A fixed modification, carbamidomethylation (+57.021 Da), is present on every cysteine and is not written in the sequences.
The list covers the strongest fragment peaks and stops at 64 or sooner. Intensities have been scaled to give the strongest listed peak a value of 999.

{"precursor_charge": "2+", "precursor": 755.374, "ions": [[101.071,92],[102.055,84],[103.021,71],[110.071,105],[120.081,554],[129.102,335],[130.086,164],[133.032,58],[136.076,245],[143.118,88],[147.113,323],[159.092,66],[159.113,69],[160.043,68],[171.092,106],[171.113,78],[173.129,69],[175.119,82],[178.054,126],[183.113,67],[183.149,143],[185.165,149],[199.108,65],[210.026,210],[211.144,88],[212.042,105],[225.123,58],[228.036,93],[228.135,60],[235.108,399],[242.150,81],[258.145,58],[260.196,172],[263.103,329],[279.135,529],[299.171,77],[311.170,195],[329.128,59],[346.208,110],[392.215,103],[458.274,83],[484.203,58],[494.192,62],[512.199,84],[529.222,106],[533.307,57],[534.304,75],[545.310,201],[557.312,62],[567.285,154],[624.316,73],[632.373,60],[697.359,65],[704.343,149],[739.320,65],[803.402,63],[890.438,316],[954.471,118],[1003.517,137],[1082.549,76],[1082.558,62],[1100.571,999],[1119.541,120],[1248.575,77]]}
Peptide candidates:
  DFFPLSVHYQEK (prob. 99%)
Molecular formula: C72H100N16O20; Matched intensity: 53%; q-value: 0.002; Residues the ladder does not order: D1-F2, Y9-E11
Assigned peaks: 147.113 = y1; 567.285 = y4; 704.343 = y5; 803.402 = y6; 890.438 = y7; 1003.517 = y8; 1100.571 = y9; 624.316 = y10 2+; 263.103 = b2; 129.102 = y1-H2O; 130.086 = y1-NH3; 258.145 = y2-H2O; 1082.558 = y9-H2O; 235.108 = a2; 183.149 = int PL-CO; 211.144 = int PL; 534.304 = int PLSVH; 101.071 = immonium Q; 102.055 = immonium E; 110.071 = immonium H; 120.081 = immonium F; 136.076 = immonium Y

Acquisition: Digestion protease: trypsin. The peak lists were processed by MaxQuant, which moves fragments of known charge to their 1+ m/z.